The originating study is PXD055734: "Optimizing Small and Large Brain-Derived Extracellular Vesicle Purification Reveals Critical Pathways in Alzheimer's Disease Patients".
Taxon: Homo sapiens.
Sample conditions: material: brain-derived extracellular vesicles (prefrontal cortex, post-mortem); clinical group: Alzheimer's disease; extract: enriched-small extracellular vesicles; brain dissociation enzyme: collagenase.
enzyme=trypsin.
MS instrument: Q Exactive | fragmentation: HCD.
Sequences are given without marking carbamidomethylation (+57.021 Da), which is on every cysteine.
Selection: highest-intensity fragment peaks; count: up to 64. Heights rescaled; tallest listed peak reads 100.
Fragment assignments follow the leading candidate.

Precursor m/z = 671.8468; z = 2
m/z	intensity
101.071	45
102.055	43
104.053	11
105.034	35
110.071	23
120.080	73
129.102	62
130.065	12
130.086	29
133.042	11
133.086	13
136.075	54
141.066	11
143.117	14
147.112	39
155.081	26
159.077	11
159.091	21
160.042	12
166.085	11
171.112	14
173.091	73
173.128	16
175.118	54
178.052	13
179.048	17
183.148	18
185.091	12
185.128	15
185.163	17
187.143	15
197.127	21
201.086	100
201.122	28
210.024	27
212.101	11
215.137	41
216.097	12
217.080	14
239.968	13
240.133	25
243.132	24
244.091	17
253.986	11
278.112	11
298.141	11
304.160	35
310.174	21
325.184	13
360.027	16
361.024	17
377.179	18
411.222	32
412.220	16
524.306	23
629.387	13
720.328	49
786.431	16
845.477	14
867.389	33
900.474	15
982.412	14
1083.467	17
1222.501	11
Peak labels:
- 102.055: imm E
- 129.102: y1-H2O
- 130.086: y1-NH3
- 136.075: imm Y
- 147.112: y1
- 173.091: a2
- 201.086: b2
- 310.174: y2
- 377.179: int NYV
- 411.222: y3
- 524.306: y4
- 786.431: y6
- 900.474: y7
Assignment: AEIENYVLTYK
Confidence: 0.99
Other candidates: none
Calculated monoisotopic mass: 1341.6816 Da | Precursor error: -1.9 ppm | Matched intensity: 34% | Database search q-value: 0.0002 | Protein match: Tenascin-R (TNR, Q92752) | Location: 1066-1076 | Species: Homo sapiens | Observed mass: 1341.679 Da | Residues whose order the peaks leave open: A1-E2, I3-E4, Y6-V7